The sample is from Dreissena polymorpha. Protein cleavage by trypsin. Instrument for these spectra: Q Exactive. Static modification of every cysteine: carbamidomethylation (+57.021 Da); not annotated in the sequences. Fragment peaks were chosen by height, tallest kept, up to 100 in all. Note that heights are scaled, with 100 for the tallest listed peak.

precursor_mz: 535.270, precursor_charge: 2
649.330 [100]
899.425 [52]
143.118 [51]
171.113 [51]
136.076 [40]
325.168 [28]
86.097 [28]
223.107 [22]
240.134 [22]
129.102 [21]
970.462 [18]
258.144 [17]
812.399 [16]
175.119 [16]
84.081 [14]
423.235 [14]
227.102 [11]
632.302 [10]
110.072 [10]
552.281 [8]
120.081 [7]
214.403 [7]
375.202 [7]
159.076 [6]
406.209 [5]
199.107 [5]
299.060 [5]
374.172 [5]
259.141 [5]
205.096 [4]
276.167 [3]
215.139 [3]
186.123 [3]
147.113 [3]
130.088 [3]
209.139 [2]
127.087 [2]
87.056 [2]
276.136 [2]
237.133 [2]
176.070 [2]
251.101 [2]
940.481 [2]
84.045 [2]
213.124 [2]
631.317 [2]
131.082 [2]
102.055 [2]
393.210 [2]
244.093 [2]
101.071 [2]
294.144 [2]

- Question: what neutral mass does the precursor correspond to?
  1068.525 Da, from (m/z − 1.00728) × 2.

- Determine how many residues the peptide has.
  It has 9 residues.

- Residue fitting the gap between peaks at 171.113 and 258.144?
  With a residue mass of 87.032, serine (S) matches the gap of 87.031.

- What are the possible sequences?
  VASYPEFTR
Probability: 0.99

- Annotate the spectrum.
  649.330 -> y5, 899.425 -> y7, 143.118 -> a2, 171.113 -> b2, 136.076 -> Imm-Y, 325.168 -> y5(2+), 223.107 -> int SY-CO, 240.134 -> b3-H2O, 970.462 -> y8, 258.144 -> b3, 812.399 -> y6, 175.119 -> y1, 423.235 -> y3, 227.102 -> int PE, 632.302 -> y5-NH3, 552.281 -> y4, 120.081 -> Imm-F, 159.076 -> int AS, 406.209 -> y3-NH3, 199.107 -> int PE-CO, 374.172 -> int PEF, 259.141 -> y2-NH3, 276.167 -> y2, 251.101 -> int SY, 84.045 -> Imm-E-H2O, 631.317 -> y5-H2O, 131.082 -> int AS-CO, 102.055 -> Imm-E

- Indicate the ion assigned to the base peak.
  m/z 649.330 is due to y5, that is, the last 5 residues (PEFTR), charge 1+.

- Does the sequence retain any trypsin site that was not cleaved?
  There are none.

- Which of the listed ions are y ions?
  y1, y2, y3, y4, y5, y6, y7 and y8.

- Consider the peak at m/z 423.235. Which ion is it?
  Identity of m/z 423.235: y3 - the last 3 residues (FTR), charge 1+.